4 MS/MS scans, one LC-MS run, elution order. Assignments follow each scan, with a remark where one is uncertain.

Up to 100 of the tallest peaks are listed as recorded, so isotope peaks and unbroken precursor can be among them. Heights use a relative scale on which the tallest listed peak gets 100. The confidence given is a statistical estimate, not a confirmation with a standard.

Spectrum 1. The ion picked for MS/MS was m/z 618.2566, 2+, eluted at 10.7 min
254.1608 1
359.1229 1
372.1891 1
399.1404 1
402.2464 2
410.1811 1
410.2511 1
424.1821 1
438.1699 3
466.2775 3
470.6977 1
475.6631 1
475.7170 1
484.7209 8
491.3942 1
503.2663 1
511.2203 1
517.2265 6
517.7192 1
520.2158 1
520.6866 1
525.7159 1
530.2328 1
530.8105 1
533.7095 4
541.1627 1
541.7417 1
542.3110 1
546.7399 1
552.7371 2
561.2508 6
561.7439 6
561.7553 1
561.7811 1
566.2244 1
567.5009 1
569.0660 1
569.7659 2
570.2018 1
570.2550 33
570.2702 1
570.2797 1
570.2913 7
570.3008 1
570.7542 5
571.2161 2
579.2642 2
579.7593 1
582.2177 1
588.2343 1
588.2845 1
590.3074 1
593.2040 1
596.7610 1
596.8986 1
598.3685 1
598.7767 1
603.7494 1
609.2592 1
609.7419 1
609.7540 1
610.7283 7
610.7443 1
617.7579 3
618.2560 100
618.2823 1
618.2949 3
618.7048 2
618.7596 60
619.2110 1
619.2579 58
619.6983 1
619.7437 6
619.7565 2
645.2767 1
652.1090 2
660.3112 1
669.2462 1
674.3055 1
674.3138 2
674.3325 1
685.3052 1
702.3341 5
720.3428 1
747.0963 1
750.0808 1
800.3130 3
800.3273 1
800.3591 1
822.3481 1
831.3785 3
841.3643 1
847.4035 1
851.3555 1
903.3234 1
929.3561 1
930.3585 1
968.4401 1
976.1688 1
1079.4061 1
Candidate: SDLY[Phospho]SSGRDR
How sure: 85%
Other possibilities: none in contention
Cleavages seen: 3 of 9 | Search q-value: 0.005 | Observed mass: 1234.499 Da
Fragment ions:
y4+	503.2663
y5+	590.3074
y8++	517.2265
y6-NH3+	660.3112
y7-NH3+	903.3234
y9-NH3++	566.2244
b4-H2O+	541.1627
b8-NH3+	929.3561
precursor-H2O++	609.2592
precursor-NH3++	609.7419
precursor++	618.2560
b8-NH3+ 13C	930.3585

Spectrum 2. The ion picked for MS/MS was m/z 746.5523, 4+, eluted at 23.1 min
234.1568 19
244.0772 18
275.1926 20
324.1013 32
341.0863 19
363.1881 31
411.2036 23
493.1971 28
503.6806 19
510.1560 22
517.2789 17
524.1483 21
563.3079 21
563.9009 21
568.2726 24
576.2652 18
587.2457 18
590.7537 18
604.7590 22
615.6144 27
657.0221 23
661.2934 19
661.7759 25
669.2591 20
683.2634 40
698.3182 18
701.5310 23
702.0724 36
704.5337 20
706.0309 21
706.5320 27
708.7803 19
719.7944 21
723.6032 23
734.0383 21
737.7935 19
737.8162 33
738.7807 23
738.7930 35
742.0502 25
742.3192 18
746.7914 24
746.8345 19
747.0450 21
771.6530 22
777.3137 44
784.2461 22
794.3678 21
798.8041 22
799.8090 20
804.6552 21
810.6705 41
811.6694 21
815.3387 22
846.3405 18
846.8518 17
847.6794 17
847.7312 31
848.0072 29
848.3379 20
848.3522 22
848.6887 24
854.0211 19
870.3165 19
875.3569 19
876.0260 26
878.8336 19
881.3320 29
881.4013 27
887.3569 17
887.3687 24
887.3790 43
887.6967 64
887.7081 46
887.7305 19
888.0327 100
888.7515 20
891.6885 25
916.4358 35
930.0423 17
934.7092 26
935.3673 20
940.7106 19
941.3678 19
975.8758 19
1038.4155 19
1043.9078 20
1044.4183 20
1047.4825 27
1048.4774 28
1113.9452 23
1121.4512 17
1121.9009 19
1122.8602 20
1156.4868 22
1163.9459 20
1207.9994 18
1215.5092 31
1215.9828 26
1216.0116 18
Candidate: YC[Carbamidomethyl]TETSGVHGDSPY[Phospho]GSGTMDTHSLESK
How sure: 65%
Other possibilities: YC[Carbamidomethyl]TETSGVHGDS[Phospho]PYGSGTMDTHSLESK - 15%
The doubt is over which residue is modified.
Observed mass: 2982.180 Da
Fragment ions (first sequence):
y3+	363.1881
y5+	563.3079
y8+	916.4358
y9+	1047.4825
y15+++	563.9009
y21++	1121.4512
y23++	1215.5092
y23+++	810.6705
y25+++	887.3687
y26+++	940.7106
b2+	324.1013
precursor-H2O++++	742.0502
y25+++ 13C	887.6967
y25+++ 13C	887.7081
y25+++ 13C2	888.0327
y9+ 13C	1048.4774
y23++ 13C	1216.0116

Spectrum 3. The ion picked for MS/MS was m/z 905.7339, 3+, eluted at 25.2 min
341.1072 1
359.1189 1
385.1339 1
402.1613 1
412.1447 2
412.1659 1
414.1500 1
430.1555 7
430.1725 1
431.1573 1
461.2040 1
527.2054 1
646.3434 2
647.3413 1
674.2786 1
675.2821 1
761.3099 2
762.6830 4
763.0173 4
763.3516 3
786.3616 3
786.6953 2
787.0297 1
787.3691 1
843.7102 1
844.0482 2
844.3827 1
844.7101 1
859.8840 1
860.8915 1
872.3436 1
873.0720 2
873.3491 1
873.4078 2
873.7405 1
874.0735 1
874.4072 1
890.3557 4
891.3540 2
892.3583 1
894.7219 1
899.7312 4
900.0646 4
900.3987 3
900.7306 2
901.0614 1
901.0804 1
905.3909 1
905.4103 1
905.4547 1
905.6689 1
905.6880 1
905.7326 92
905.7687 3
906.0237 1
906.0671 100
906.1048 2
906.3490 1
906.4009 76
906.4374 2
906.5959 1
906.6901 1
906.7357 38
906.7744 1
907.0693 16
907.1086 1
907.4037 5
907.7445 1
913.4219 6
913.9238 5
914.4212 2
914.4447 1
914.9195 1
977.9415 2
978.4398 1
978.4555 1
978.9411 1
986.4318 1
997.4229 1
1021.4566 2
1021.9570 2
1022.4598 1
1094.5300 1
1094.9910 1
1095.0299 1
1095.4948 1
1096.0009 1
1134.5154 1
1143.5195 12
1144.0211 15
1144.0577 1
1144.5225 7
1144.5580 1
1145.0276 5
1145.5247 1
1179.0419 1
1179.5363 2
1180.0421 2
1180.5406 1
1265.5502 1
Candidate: GEGDAPFSEPGTTSTQRPSS[Phospho]PETATK
How sure: 80%
Other possibilities: GEGDAPFSEPGTTSTQRPS[Phospho]SPETATK - 20%
The doubt is over which residue is modified.
Observed mass: 2714.180 Da
Fragment ions (first sequence):
y6+	646.3434
y9+	997.4229
y17++	913.4219
y18++	977.9415
y19++	1021.4566
y20++	1094.9910
y21++	1143.5195
y22++	1179.0419
y24+++	843.7102
b4+	359.1189
b5+	430.1555
b6+	527.2054
b7+	674.2786
b8+	761.3099
b9+	890.3557
b17++	859.8840
y21-H3PO4++	1094.5300
y21-H2O++	1134.5154
b4-H2O+	341.1072
b5-H2O+	412.1447
b9-H2O+	872.3436
b20-H3PO4++	986.4318
a5+	402.1613
precursor-H3PO4+++	873.0720
precursor-H2O+++	899.7312
precursor+++	905.7326
int PFSE	461.2040
b5+ 13C	431.1573
y6+ 13C	647.3413
b7+ 13C	675.2821
y24+++ 13C	844.0482
y24+++ 13C2	844.3827
y24+++ 13C3	844.7101
b9-H2O+ 13C	873.3491
precursor-H3PO4+++ 13C	873.4078
precursor-H3PO4+++ 13C2	873.7405
precursor-H3PO4+++ 13C3	874.0735
b9+ 13C	891.3540
b9+ 13C2	892.3583
precursor-H2O+++ 13C	900.0646
precursor-H2O+++ 13C2	900.3987
precursor-H2O+++ 13C3	900.7306
precursor+++ 13C	906.0671
precursor+++ 13C2	906.4009
y17++ 13C	913.9238
y17++ 13C2	914.4212
y17++ 13C3	914.9195
y18++ 13C	978.4398
y18++ 13C2	978.9411
y19++ 13C	1021.9570
y19++ 13C2	1022.4598
y21-H3PO4++ 13C	1095.0299
y20++ 13C	1095.4948
y20++ 13C2	1096.0009
y21++ 13C	1144.0211
y21++ 13C2	1144.5225
y21++ 13C3	1145.0276
y22++ 13C	1179.5363
y22++ 13C2	1180.0421
y22++ 13C3	1180.5406

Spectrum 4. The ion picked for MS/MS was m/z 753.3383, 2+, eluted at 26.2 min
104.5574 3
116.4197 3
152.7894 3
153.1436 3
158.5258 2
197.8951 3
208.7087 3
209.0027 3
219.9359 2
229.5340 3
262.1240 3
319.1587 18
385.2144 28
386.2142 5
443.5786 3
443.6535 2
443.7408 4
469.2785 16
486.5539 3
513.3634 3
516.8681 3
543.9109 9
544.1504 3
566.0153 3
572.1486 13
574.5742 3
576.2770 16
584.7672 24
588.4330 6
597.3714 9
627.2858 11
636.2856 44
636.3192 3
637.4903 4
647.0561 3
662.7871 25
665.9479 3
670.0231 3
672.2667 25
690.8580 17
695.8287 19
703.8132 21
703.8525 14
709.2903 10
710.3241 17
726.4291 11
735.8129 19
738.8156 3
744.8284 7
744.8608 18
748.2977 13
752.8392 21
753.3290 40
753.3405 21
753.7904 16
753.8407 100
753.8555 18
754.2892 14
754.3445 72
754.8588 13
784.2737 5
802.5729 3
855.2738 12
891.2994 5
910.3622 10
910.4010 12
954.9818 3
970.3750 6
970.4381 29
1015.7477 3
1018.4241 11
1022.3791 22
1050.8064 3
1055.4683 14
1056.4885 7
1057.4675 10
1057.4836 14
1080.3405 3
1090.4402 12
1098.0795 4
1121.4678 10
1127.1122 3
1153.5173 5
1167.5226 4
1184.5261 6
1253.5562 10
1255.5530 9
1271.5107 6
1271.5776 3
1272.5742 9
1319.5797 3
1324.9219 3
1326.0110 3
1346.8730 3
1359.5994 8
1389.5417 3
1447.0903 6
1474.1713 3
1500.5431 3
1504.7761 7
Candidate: SFSQSY[Phospho]ELVTHK
How sure: 98%
Other possibilities: none in contention
Cleavages seen: 6 of 11 | Observed mass: 1504.662 Da
Fragment ions:
y3+	385.2144
y5+	597.3714
y8+	1056.4885
y9+	1184.5261
y10+	1271.5776
y10++	636.2856
b8+	1022.3791
b9+	1121.4678
y9-NH3+	1167.5226
y10-H2O+	1253.5562
y10-H2O++	627.2858
b7-H2O+	891.2994
precursor-NH3++	744.8284
precursor++	753.3405
y3+ 13C	386.2142

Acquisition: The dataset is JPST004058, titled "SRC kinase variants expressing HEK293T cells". The sample was sourced from Homo sapiens. Sample details: strain: HEK293T; material: cell lysate; extract: TiO2 phosphopeptide enrichment. The digest was prepared with trypsin.